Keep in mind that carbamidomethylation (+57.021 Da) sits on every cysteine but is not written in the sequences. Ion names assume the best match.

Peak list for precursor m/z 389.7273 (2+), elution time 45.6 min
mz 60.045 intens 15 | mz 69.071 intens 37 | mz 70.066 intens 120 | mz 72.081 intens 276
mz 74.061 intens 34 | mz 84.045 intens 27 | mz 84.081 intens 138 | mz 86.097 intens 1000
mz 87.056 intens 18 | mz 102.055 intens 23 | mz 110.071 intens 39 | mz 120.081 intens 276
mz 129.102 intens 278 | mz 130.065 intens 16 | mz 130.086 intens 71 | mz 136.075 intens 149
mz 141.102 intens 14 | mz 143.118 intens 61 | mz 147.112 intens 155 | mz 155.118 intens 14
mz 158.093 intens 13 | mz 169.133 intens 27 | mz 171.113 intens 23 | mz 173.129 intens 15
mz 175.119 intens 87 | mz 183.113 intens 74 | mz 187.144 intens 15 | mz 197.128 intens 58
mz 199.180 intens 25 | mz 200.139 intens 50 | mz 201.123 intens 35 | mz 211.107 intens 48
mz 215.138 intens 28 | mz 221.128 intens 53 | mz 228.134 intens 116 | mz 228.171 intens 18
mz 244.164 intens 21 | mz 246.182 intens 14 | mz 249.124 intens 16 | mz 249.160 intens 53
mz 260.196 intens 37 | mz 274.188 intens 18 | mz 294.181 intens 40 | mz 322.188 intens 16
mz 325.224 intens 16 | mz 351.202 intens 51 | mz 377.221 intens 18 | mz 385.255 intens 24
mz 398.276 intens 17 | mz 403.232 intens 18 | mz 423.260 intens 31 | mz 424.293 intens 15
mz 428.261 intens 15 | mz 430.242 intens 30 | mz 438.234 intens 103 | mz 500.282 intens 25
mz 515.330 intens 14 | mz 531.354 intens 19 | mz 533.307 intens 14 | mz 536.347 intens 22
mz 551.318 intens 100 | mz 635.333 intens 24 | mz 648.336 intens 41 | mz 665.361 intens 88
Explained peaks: y1 (147.112), y2 (294.181), y3 (351.202), y4 (438.234), y5 (551.318), y6 (665.361), b2 (228.134), y1-H2O (129.102), y1-NH3 (130.086), y5-H2O (533.307), y6-NH3 (648.336), b2-NH3 (211.107), a2 (200.139), int LS-CO (173.129), int LS-H2O (183.113), int LS (201.123), imm(S) (60.045), imm(K-NH3) (84.081), imm(L/I) (86.097), imm(N) (87.056), imm(F) (120.081)
Candidates: {"INLSGFK": "99%"}
Mods: none
Elemental formula: C36H59N9O10
Share of listed intensity explained: 63%
Cleavages seen: 6 of 6
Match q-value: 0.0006
Protein: Large ribosomal subunit protein eL6 (A0A7M7QWL5)
Species: Nasonia vitripennis
Residues the ladder does not order: none

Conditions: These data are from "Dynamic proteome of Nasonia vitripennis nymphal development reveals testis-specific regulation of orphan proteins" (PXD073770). Biological source: Nasonia vitripennis. Proteomic profiling of heads, legs and testes of Nasonia vitripennis males across four successive pupal stages (white, red-eyed white, bicolor, black nymph), with a focus on testis differentiation. Each tissue and stage was sampled as three independent pools of 64 wasps. Enzymatic digestion was performed using trypsin. Instrument of acquisition: Q Exactive HF.